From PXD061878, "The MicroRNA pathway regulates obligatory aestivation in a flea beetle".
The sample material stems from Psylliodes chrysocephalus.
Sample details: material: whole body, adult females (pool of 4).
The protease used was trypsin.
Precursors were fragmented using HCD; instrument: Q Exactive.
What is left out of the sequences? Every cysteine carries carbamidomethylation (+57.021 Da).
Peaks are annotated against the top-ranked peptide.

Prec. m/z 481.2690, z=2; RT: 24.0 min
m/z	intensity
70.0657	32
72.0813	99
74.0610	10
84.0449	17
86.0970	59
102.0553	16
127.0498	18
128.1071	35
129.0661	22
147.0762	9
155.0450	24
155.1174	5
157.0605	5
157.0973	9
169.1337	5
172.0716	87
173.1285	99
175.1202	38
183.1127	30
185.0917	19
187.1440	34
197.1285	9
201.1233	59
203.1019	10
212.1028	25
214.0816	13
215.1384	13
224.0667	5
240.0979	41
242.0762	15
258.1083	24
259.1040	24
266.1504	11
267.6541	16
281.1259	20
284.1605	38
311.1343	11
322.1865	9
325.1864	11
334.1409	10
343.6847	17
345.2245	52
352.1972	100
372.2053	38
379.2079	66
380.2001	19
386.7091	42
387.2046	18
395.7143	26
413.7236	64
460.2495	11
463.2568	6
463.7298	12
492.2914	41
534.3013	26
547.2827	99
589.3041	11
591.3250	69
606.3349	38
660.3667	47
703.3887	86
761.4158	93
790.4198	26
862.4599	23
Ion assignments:
  72.0813 immonium V
  74.0610 immonium T
  86.0970 immonium L/I
  173.1285 a2
  175.1202 y1
  183.1127 b2-18
  201.1233 b2
  284.1605 b3-18
  345.2245 y3
  372.2053 y7-18^2
  460.2495 y4
  547.2827 y5
  660.3667 y6
  761.4158 y7
  862.4599 y8
Candidates:
- VTTLSN[+0.9840]GLR	99%
Modifications: deamidation on N6; Elemental formula: C40H72N12O15; Error: -0.6 ppm; Explained intensity: 38%; Bond coverage: 7 of 8; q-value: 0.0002; Source protein: Mitochondrial-processing peptidase subunit beta (PSYICH_LOCUS8300, A0A9P0CSJ0); Location: 49-57; Taxon: Psylliodes chrysocephalus; Measured neutral mass: 960.523 Da; Order not shown by the fragments: G7-L8